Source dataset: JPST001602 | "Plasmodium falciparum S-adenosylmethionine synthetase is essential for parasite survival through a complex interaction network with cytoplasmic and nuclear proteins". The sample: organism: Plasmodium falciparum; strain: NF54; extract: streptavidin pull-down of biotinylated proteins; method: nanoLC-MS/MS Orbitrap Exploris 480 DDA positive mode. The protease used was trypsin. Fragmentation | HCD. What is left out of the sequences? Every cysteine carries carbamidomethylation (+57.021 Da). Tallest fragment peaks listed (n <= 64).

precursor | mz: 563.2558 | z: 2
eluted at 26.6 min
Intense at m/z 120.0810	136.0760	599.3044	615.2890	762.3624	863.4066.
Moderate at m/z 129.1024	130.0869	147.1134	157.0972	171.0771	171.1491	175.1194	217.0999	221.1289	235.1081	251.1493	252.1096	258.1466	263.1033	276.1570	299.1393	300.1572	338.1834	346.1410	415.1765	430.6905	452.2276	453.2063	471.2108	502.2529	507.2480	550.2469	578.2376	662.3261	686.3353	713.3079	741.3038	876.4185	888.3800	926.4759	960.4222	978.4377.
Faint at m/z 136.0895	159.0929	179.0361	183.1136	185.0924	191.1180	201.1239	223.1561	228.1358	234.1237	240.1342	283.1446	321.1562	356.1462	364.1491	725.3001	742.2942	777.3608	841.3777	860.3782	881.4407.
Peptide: FDTFYNYR
Chance of being right: 0.99
Calculated mass: 1124.4927 Da; Precursor error: +3.9 ppm; Explained intensity: 50%; Precursor neutral mass: 1124.497 Da
Matched peaks: 120.08 = imm. F | 136.08 = imm. Y | 175.12 = y(1) | 235.11 = a(2) | 263.10 = b(2) | 321.16 = y(2)-NH3 | 338.18 = y(2) | 346.14 = b(3)-H2O | 364.15 = b(3) | 452.23 = y(3) | 615.29 = y(4) | 762.36 = y(5) | 863.41 = y(6) | 960.42 = y(7)-H2O | 978.44 = y(7)
Apparently also in the isolation window: YYNHYFLSPPEEK, 3+, precursor 562.93. Ions: 147.11 = y(1) | 276.16 = y(2) | 502.25 = y(4) | 578.24 = b(4) | 599.30 = y(5) | 686.34 = y(6) | 741.30 = b(5)